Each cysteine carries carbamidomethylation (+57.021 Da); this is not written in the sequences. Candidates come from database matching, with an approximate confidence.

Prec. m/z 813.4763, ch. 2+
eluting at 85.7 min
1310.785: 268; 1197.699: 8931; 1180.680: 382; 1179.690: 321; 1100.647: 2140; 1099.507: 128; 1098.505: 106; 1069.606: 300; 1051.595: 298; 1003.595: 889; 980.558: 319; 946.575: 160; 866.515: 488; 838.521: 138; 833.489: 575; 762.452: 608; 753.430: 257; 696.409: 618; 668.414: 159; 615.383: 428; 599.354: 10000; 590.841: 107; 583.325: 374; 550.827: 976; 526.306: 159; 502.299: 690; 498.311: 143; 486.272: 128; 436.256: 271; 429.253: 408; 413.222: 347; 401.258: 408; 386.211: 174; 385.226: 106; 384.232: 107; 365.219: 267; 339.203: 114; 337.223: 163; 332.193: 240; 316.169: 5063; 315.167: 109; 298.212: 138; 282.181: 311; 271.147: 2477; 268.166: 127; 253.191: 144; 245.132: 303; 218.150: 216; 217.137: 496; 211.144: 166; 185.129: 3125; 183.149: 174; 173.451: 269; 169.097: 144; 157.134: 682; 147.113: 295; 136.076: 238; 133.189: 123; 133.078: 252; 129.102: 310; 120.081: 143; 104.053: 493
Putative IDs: {"ALMLPPGLAFIGLNAK": "99%"}
Chemical formula: C77H128N18O18S
Theoretical neutral mass: 1624.9375 Da
Matched intensity: 83%
Bonds covered: 13 of 15
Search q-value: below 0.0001
Species: Sulfurospirillum multivorans
Order not fixed by the main ion series: A1-L2, G12-L13
Ion assignments: imm(M) = 104.053 | imm(F) = 120.081 | y1-H2O = 129.102 | y1 = 147.113 | a2 = 157.134 | int(LP-CO) = 183.149 | b2 = 185.129 | int(LP) = 211.144 | int(LM-CO) = 217.137 | y2 = 218.150 | int(LM) = 245.132 | int(PGL) = 268.166 | y3-NH3 = 315.167 | b3 = 316.169 | y3 = 332.193 | int(PGLA) = 339.203 | int(LPPG) = 365.219 | a4 = 401.258 | b4 = 429.253 | int(PPGLA) = 436.256 | int(PGLAF) = 486.272 | a5 = 498.311 | y5 = 502.299 | b5 = 526.306 | y11++ = 550.827 | int(PPGLAF) = 583.325 | y12-NH3++ = 590.841 | y12++ = 599.354 | y6 = 615.383 | y7 = 762.452 | y8 = 833.489 | y9 = 946.575 | y10 = 1003.595 | y11 = 1100.647 | y12-NH3 = 1180.680 | y12 = 1197.699 | y13 = 1310.785

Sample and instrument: The study's record names Sulfurospirillum multivorans and Sulfurospirillum cavolei NBRC 109482. Conditions of this sample: material: cells; extract: crude extract, short SDS gel cleanup. Digestion of the proteins employed trypsin. Mass spectrometer: Orbitrap Fusion. Fragmentation method: HCD.